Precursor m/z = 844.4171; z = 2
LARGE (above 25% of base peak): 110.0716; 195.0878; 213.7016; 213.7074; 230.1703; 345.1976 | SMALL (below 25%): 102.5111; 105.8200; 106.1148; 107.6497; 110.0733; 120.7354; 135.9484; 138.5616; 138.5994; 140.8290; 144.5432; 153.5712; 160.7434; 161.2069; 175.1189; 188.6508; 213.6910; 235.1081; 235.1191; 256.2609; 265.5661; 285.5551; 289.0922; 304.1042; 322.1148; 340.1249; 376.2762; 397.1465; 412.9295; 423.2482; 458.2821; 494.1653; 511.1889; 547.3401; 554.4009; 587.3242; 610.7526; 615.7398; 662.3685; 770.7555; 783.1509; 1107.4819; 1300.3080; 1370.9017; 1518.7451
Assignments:
- y1 +K[TMT6plex], 376.2762
- y3 +GN, 547.3401
- y4 +D, 662.3685
- b3 +DSH, 340.1249
- b4 +G, 397.1465
- b5 +N, 511.1889
- b3-H2O, 322.1148
- b5-NH3, 494.1653
- imm(H), 110.0716
- tag ion, 230.1703
Candidates:
1. DSHGNMGLTIDGNK[TMT6plex] (0.90)
Error: -0.1 ppm; Bonds covered: 6 of 13; From protein: Regulator of chromosome condensation (Rcc1, P25171); Protein's organism: Drosophila melanogaster; Order taken from the database: D1-H3, M6-I10, G12-N13

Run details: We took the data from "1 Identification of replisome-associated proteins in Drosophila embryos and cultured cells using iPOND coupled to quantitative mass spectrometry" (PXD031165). Derived from Drosophila melanogaster. The sample: material: whole embryos; time: 3-5 h after egg laying (post-MZT); extract: iPOND streptavidin pull-down of EdU-labelled nascent chromatin; multiplexed conditions: EdU pulse and thymidine chase replicates. Protease used: trypsin. Fragmentation mode: HCD.